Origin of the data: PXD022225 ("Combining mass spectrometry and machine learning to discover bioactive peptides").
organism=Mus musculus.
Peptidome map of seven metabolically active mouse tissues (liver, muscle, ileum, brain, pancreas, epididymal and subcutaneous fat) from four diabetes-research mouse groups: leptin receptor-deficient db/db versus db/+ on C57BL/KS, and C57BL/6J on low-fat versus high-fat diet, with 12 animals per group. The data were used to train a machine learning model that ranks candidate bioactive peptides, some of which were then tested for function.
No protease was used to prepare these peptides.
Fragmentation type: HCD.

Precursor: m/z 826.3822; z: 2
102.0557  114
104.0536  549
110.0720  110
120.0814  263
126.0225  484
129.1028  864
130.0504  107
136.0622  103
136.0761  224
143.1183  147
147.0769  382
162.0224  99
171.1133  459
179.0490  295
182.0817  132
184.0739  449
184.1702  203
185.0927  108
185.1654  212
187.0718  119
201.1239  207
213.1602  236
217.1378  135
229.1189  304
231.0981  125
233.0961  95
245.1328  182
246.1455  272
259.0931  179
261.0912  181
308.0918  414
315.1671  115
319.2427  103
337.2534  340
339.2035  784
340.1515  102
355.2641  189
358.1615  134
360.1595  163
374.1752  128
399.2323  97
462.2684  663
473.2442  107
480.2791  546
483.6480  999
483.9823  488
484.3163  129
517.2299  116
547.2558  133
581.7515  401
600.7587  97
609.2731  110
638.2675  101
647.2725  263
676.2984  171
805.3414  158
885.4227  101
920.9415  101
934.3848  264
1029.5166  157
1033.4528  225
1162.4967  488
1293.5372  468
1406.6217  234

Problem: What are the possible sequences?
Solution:
#1 GEKMTEEEVEMLVAG 99%

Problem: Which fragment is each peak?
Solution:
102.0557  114 imm E
104.0536  549 imm M
110.0720  110 ?
120.0814  263 ?
126.0225  484 ?
129.1028  864 ?
130.0504  107 ?
136.0622  103 ?
136.0761  224 ?
143.1183  147 ?
147.0769  382 y2
162.0224  99 ?
171.1133  459 ?
179.0490  295 ?
182.0817  132 ?
184.0739  449 ?
184.1702  203 ?
185.0927  108 ?
185.1654  212 ?
187.0718  119 b2
201.1239  207 ?
213.1602  236 ?
217.1378  135 ?
229.1189  304 ?
231.0981  125 ?
233.0961  95 ?
245.1328  182 ?
246.1455  272 y3
259.0931  179 ?
261.0912  181 ?
308.0918  414 ?
315.1671  115 b3
319.2427  103 ?
337.2534  340 ?
339.2035  784 ?
340.1515  102 internal EEV-H2O
355.2641  189 ?
358.1615  134 internal EEV
360.1595  163 internal VEM
374.1752  128 internal EML
399.2323  97 ?
462.2684  663 ?
473.2442  107 internal VEML
480.2791  546 ?
483.6480  999 ?
483.9823  488 ?
484.3163  129 ?
517.2299  116 b9^2
547.2558  133 b5
581.7515  401 b10^2
600.7587  97 ?
609.2731  110 ?
638.2675  101 b11-H2O^2
647.2725  263 b11^2
676.2984  171 b6
805.3414  158 b7
885.4227  101 ?
920.9415  101 ?
934.3848  264 b8
1029.5166  157 ?
1033.4528  225 b9
1162.4967  488 b10
1293.5372  468 b11
1406.6217  234 b12

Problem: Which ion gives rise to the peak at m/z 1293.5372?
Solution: mz=1293.5372; ion=b11; description=the first 11 residues (GEKMTEEEVEM), charge 1+